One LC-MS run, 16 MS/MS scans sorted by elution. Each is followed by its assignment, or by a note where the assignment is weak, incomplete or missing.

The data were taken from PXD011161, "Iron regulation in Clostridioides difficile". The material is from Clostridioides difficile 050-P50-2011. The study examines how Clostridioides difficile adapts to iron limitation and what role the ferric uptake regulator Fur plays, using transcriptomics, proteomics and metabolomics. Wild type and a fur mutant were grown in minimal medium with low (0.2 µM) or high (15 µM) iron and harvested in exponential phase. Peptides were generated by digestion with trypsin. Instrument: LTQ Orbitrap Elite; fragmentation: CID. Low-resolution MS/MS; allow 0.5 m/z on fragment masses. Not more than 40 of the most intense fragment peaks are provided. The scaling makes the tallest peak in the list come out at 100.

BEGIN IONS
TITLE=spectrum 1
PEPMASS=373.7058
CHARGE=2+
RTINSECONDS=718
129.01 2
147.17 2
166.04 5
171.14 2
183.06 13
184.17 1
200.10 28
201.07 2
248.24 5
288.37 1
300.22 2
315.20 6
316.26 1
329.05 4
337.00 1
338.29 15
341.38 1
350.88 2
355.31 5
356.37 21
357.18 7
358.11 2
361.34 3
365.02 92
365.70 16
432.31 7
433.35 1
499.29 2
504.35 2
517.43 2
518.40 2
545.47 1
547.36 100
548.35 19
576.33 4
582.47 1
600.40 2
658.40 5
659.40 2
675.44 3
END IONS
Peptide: AQDALTK
ID confidence: 99%
Could also be: n/a
Monoisotopic mass: 745.3970 Da; Explained intensity: 77%; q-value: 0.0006; Measured neutral mass: 745.397 Da; Order not fixed by the main ion series: none
Peak identities: [(147.17, "y1"), (248.24, "y2"), (361.34, "y3"), (432.31, "y4"), (547.36, "y5"), (675.44, "y6"), (338.29, "y6²⁺"), (200.10, "b2"), (315.20, "b3"), (658.40, "y6-NH3"), (183.06, "b2-NH3"), (365.02, "precursor-H2O²⁺"), (433.35, "y4 iso1"), (548.35, "y5 iso1"), (659.40, "y6-NH3 iso1")]

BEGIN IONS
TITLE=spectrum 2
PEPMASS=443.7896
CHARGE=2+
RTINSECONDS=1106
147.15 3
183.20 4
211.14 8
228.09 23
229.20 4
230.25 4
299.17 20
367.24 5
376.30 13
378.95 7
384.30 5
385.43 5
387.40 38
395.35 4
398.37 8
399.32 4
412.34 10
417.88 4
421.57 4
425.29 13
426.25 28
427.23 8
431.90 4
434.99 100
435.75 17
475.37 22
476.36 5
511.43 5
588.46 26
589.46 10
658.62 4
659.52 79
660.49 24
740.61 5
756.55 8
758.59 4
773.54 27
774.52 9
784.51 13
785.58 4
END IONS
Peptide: INALVTKK
ID confidence: 99%
Could also be: n/a
Monoisotopic mass: 885.5648 Da; Explained intensity: 76%; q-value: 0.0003; Measured neutral mass: 885.565 Da; Order not fixed by the main ion series: T6-K7
Peak identities: [(147.15, "y1"), (376.30, "y3"), (475.37, "y4"), (588.46, "y5"), (659.52, "y6"), (773.54, "y7"), (387.40, "y7²⁺"), (228.09, "b2"), (299.17, "b3"), (412.34, "b4"), (511.43, "b5"), (740.61, "b7"), (756.55, "y7-NH3"), (211.14, "b2-NH3"), (395.35, "b4-NH3"), (384.30, "a4"), (434.99, "precursor-H2O²⁺"), (476.36, "y4 iso1"), (589.46, "y5 iso1"), (660.49, "y6 iso1"), (774.52, "y7 iso1")]

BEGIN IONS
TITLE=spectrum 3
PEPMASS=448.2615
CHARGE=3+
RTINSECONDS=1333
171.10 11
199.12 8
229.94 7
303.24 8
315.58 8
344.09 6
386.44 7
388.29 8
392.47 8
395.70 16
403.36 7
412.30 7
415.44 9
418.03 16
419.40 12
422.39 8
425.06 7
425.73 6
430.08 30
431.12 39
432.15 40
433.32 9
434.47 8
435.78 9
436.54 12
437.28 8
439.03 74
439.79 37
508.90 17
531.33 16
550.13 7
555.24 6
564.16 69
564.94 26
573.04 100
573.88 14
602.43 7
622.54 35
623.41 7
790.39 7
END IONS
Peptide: VVQKEEVLDRK
ID confidence: 99%
Could also be: n/a
Monoisotopic mass: 1341.7616 Da; Explained intensity: 33%; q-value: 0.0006; Measured neutral mass: 1341.763 Da; Order not fixed by the main ion series: K4-E6, R10-K11
Peak identities: [(303.24, "y2"), (418.03, "y3"), (531.33, "y4"), (315.58, "y5²⁺"), (508.90, "y8²⁺"), (573.04, "y9²⁺"), (622.54, "y10²⁺"), (415.44, "y10³⁺"), (199.12, "b2"), (435.78, "y7-H2O²⁺"), (437.28, "b4-H2O"), (171.10, "a2")]

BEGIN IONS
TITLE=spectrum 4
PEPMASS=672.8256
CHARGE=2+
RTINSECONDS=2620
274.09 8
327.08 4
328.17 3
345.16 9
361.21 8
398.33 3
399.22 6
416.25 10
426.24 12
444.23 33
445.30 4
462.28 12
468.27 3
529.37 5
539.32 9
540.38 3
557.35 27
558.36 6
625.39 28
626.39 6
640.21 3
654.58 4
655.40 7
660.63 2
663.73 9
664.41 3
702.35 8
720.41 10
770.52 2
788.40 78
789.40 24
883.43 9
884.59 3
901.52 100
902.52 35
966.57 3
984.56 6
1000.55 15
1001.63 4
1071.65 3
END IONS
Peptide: TGDAVIYYTGER
ID confidence: 99%
Could also be: n/a
Monoisotopic mass: 1343.6357 Da; Explained intensity: 93%; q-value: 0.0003; Measured neutral mass: 1343.637 Da; Order not fixed by the main ion series: T1-D3, G10-R12
Peak identities: [(361.21, "y3"), (462.28, "y4"), (625.39, "y5"), (788.40, "y6"), (901.52, "y7"), (1000.55, "y8"), (1071.65, "y9"), (274.09, "b3"), (345.16, "b4"), (444.23, "b5"), (557.35, "b6"), (720.41, "b7"), (883.43, "b8"), (984.56, "b9"), (770.52, "y6-H2O"), (327.08, "b4-H2O"), (426.24, "b5-H2O"), (539.32, "b6-H2O"), (702.35, "b7-H2O"), (966.57, "b9-H2O"), (416.25, "a5"), (529.37, "a6"), (663.73, "precursor-H2O²⁺"), (540.38, "b6-H2O iso1"), (558.36, "b6 iso1"), (626.39, "y5 iso1"), (789.40, "y6 iso1"), (884.59, "b8 iso1"), (902.52, "y7 iso1"), (1001.63, "y8 iso1")]

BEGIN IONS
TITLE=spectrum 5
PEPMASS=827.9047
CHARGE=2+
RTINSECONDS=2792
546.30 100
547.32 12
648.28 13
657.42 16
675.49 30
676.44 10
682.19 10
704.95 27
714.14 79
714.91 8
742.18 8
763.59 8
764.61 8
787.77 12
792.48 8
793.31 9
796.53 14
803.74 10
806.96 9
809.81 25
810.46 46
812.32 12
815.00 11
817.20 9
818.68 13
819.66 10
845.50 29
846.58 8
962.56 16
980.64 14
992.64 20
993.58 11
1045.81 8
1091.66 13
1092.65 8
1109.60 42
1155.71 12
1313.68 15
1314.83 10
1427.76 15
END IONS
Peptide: EVIGTYM[Oxidation]GLEPTNSK
ID confidence: 99%
Could also be: n/a
Monoisotopic mass: 1653.7920 Da; Explained intensity: 69%; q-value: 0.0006; Measured neutral mass: 1653.795 Da; Order not fixed by the main ion series: G4-T5, G8-L9, P11-K15
Peak identities: [(546.30, "y5"), (675.49, "y6"), (845.50, "y8"), (992.64, "y9"), (1155.71, "y10"), (1313.68, "y12"), (714.14, "y13²⁺"), (763.59, "y14²⁺"), (810.46, "b7"), (980.64, "b9"), (1109.60, "b10"), (792.48, "b7-H2O"), (962.56, "b9-H2O"), (1091.66, "b10-H2O"), (657.42, "y6-H2O or y12²⁺"), (547.32, "y5 iso1"), (676.44, "y6 iso1"), (846.58, "y8 iso1"), (993.58, "y9 iso1"), (1092.65, "b10-H2O iso1"), (1314.83, "y12 iso1")]

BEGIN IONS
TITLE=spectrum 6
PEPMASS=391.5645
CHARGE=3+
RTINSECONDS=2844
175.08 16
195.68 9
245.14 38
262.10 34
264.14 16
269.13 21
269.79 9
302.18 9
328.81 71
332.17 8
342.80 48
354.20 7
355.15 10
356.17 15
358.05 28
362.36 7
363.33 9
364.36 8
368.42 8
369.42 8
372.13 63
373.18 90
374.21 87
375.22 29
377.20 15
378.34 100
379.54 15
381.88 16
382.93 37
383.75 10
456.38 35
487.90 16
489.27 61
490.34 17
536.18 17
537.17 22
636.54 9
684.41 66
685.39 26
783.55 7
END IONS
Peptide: TPKLPFVQSR
ID confidence: 99%
Could also be: n/a
Monoisotopic mass: 1171.6713 Da; Explained intensity: 49%; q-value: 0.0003; Measured neutral mass: 1171.672 Da; Order not fixed by the main ion series: K3-P5
Peak identities: [(175.08, "y1"), (262.10, "y2"), (195.68, "y3²⁺"), (489.27, "y4"), (487.90, "y8²⁺"), (536.18, "y9²⁺"), (537.17, "b5"), (269.13, "b5²⁺"), (684.41, "b6"), (342.80, "b6²⁺"), (783.55, "b7"), (456.38, "b8²⁺"), (373.18, "y3-NH3"), (245.14, "y4²⁺ or y2-NH3"), (358.05, "y9³⁺ or y6-H2O²⁺"), (490.34, "y4 iso1"), (685.39, "b6 iso1")]

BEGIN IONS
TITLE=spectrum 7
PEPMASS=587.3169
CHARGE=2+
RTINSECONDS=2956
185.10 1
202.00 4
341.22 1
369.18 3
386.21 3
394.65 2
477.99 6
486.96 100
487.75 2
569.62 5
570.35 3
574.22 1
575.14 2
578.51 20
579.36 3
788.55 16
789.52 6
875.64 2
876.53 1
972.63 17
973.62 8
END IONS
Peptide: SNPSPIGAFGVK
ID confidence: 90%
Could also be: n/a
Monoisotopic mass: 1172.6190 Da; Explained intensity: 81%; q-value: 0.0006; Measured neutral mass: 1172.619 Da; Order not fixed by the main ion series: S1-N2, P5-K12
Peak identities: [(788.55, "y8"), (875.64, "y9"), (972.63, "y10"), (486.96, "y10²⁺"), (202.00, "b2"), (386.21, "b4"), (477.99, "y10-H2O²⁺"), (185.10, "b2-NH3"), (369.18, "b4-NH3"), (789.52, "y8 iso1"), (876.53, "y9 iso1"), (973.62, "y10 iso1")]

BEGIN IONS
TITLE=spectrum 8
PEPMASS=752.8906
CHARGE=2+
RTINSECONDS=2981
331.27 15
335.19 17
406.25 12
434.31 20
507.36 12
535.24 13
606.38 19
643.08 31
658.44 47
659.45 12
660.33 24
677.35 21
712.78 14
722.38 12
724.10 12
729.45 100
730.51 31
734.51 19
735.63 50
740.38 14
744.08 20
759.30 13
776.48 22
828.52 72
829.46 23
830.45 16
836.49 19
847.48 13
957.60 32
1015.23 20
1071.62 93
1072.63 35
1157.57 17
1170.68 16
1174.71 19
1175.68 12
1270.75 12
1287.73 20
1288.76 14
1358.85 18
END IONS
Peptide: GYNVNEVANNVIAK
ID confidence: 99%
Could also be: n/a
Monoisotopic mass: 1503.7682 Da; Explained intensity: 76%; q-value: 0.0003; Measured neutral mass: 1503.767 Da; Order not fixed by the main ion series: G1-Y2, N9-V11
Peak identities: [(331.27, "y3"), (658.44, "y6"), (729.45, "y7"), (828.52, "y8"), (957.60, "y9"), (1071.62, "y10"), (1170.68, "y11"), (643.08, "y12²⁺"), (335.19, "b3"), (434.31, "b4"), (677.35, "b6"), (776.48, "b7"), (847.48, "b8"), (1174.71, "b11"), (1287.73, "b12"), (1358.85, "b13"), (660.33, "b6-NH3"), (759.30, "b7-NH3"), (1157.57, "b11-NH3"), (1270.75, "b12-NH3"), (406.25, "a4"), (744.08, "precursor-H2O²⁺"), (659.45, "y6 iso1"), (730.51, "y7 iso1"), (1072.63, "y10 iso1"), (1175.68, "b11 iso1"), (1288.76, "b12 iso1")]

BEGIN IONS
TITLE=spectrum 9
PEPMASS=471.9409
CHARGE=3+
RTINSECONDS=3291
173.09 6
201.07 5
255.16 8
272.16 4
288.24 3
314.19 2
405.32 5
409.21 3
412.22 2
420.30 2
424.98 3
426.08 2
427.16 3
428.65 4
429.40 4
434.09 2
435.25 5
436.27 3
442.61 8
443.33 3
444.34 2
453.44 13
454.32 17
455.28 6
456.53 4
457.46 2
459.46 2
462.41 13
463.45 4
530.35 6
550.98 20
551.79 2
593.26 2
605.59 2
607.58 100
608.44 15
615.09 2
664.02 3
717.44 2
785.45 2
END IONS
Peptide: SLIDNNKVLELR
ID confidence: 99%
Could also be: n/a
Monoisotopic mass: 1412.7987 Da; Explained intensity: 49%; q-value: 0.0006; Measured neutral mass: 1412.801 Da; Order not fixed by the main ion series: D4-K7, L9-E10, L11-R12
Peak identities: [(288.24, "y2"), (530.35, "y4"), (550.98, "y9²⁺"), (607.58, "y10²⁺"), (664.02, "y11²⁺"), (201.07, "b2"), (314.19, "b3"), (785.45, "b7"), (173.09, "a2")]

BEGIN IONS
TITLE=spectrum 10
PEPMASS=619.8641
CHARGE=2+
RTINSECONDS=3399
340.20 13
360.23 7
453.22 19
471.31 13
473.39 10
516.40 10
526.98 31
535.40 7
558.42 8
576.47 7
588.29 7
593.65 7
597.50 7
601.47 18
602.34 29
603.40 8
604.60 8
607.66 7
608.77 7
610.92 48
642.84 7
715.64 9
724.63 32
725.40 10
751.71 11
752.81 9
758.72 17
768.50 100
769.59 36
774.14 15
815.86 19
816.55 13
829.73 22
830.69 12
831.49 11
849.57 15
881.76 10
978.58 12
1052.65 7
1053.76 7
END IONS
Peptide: SVGGGLPLGAVVGR
ID confidence: 90%
Could also be: n/a
Monoisotopic mass: 1237.7143 Da; Explained intensity: 47%; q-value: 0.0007; Measured neutral mass: 1237.714 Da; Order not fixed by the main ion series: P7-L8, G9-R14
Peak identities: [(558.42, "y6"), (768.50, "y8"), (881.76, "y9"), (1052.65, "y12"), (526.98, "y12²⁺"), (576.47, "y13²⁺"), (471.31, "b6"), (978.58, "y11-NH3"), (340.20, "b5-H2O"), (453.22, "b6-H2O"), (610.92, "precursor-H2O²⁺"), (769.59, "y8 iso1")]

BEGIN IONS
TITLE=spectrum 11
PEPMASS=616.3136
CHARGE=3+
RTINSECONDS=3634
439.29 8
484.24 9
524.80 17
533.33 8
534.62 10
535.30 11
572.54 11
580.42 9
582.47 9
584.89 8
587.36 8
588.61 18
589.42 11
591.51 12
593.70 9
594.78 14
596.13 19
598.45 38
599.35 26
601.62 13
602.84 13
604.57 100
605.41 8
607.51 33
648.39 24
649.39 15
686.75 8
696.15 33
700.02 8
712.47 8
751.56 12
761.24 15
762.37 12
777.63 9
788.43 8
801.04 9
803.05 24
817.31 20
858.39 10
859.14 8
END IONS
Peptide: EIDVDVKDATLDISGEK
ID confidence: 99%
Could also be: n/a
Monoisotopic mass: 1845.9208 Da; Explained intensity: 18%; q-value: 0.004; Measured neutral mass: 1845.919 Da; Order not fixed by the main ion series: E1-I2, D3-V4, D5-K7, D8-L11, I13-K17
Peak identities: [(533.33, "y5"), (648.39, "y6"), (524.80, "y10²⁺"), (696.15, "y13²⁺"), (803.05, "y15²⁺"), (439.29, "b4-H2O")]

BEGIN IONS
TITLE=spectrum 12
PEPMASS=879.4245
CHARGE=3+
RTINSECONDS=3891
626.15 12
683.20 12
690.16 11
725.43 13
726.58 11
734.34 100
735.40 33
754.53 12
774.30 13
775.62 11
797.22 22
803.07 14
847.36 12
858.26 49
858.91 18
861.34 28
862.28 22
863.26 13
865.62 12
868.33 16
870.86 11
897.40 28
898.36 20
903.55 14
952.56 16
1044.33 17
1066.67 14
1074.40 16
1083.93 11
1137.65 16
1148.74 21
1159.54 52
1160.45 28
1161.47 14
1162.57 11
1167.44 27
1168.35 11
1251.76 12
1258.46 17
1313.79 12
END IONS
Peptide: VIKPGDNIEVAELVDM[Oxidation]YPM[Oxidation]GEER
ID confidence: 90%
Could also be: n/a
Monoisotopic mass: 2635.2510 Da; Explained intensity: 50%; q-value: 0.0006; Measured neutral mass: 2635.252 Da; Order not fixed by the main ion series: V1-K3, P4-L13, P18-M19, G20-E21, E22-R23
Peak identities: [(734.34, "y6"), (897.40, "y7"), (1044.33, "y8"), (1159.54, "y9"), (1258.46, "y10"), (1148.74, "y20²⁺"), (690.16, "b13²⁺"), (797.22, "b15²⁺"), (870.86, "b16²⁺"), (1074.40, "b19²⁺"), (1167.44, "b21²⁺"), (735.40, "y6 iso1"), (898.36, "y7 iso1"), (1160.45, "y9 iso1")]

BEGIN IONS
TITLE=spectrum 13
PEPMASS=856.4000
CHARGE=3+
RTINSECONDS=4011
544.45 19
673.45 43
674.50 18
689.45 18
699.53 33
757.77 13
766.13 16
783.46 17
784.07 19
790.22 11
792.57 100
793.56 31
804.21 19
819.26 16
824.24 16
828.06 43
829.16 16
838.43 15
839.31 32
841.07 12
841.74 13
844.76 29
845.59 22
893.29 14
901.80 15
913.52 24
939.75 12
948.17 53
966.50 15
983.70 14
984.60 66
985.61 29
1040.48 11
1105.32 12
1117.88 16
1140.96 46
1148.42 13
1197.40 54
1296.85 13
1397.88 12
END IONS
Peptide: GPDGFEYFAPANTDANNIEGQAIR
ID confidence: 60%
Could also be: n/a
Measured neutral mass: 2566.178 Da
Peak identities: [(544.45, "y5"), (673.45, "y6"), (792.57, "y15²⁺"), (828.06, "y16²⁺"), (901.80, "y17²⁺"), (913.52, "b8"), (984.60, "b9"), (948.17, "b18²⁺"), (1105.32, "b21²⁺"), (1140.96, "b22²⁺"), (1197.40, "b23²⁺"), (699.53, "y13-H2O²⁺"), (783.46, "y15-H2O²⁺"), (966.50, "b9-H2O"), (674.50, "y6 iso1"), (985.61, "b9 iso1")]

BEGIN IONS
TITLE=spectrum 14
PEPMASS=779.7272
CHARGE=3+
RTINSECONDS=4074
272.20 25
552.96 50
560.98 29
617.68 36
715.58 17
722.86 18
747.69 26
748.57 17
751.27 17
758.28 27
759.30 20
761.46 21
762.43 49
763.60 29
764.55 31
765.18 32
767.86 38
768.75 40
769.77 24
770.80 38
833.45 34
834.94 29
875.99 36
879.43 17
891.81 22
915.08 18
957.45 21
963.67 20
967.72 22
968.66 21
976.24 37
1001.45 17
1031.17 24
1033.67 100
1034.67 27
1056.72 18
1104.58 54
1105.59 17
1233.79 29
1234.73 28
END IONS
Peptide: YLGGIKDM[Oxidation]PELPGAM[Oxidation]FVVDPR
ID confidence: 90%
Could also be: n/a
Monoisotopic mass: 2336.1545 Da; Explained intensity: 45%; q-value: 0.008; Measured neutral mass: 2336.160 Da; Order not fixed by the main ion series: Y1-L2, G3-D7, P9-E10, P12-A14, M15-V18, P20-R21
Peak identities: [(272.20, "y2"), (879.43, "y7"), (1104.58, "y10"), (552.96, "y10²⁺"), (722.86, "y13²⁺"), (1031.17, "y19²⁺"), (747.69, "b7"), (560.98, "b10²⁺"), (1233.79, "b11"), (617.68, "b11²⁺"), (976.24, "b18²⁺"), (1033.67, "b19²⁺"), (715.58, "y6-NH3"), (963.67, "a9"), (1105.59, "y10 iso1"), (1234.73, "b11 iso1")]

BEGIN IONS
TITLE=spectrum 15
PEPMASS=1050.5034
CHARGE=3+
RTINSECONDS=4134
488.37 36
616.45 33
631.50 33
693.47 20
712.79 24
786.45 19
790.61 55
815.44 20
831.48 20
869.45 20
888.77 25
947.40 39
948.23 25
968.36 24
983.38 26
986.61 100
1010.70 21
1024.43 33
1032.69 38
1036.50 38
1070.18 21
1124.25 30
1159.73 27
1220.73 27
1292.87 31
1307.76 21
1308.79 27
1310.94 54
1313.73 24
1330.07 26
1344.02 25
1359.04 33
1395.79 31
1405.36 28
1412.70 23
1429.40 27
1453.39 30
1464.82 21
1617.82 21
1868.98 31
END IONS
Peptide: VIM[Oxidation]IGDGINDSPAISESDVGIAM[Oxidation]SEGAEIAR
ID confidence: 60%
Could also be: n/a
Measured neutral mass: 3148.488 Da
Peak identities: [(488.37, "y4"), (616.45, "y6"), (1220.73, "y12"), (869.45, "y17²⁺"), (1310.94, "y26²⁺"), (1395.79, "y28²⁺"), (1412.70, "b14"), (815.44, "b8 or y8-NH3")]

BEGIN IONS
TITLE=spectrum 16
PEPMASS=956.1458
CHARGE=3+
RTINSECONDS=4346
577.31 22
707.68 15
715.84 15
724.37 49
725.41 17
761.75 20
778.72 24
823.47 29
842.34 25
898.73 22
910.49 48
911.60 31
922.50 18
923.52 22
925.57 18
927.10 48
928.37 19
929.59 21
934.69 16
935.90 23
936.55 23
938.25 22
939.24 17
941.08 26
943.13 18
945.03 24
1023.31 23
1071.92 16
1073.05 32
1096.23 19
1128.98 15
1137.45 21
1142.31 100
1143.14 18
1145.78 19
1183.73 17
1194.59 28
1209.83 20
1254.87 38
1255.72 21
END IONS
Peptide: VTDKNLNALTIM[Oxidation]VNEGNLSVFGEESR
ID confidence: 90%
Could also be: n/a
Monoisotopic mass: 2865.4178 Da; Explained intensity: 30%; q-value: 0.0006; Measured neutral mass: 2865.416 Da; Order not fixed by the main ion series: V1-I11, M12-E15, G16-N17, G22-R26
Peak identities: [(577.31, "y5"), (724.37, "y6"), (823.47, "y7"), (910.49, "y8"), (1194.59, "y11"), (842.34, "y15²⁺"), (1183.73, "b11"), (922.50, "b17²⁺"), (1145.78, "b21²⁺"), (725.41, "y6 iso1"), (911.60, "y8 iso1")]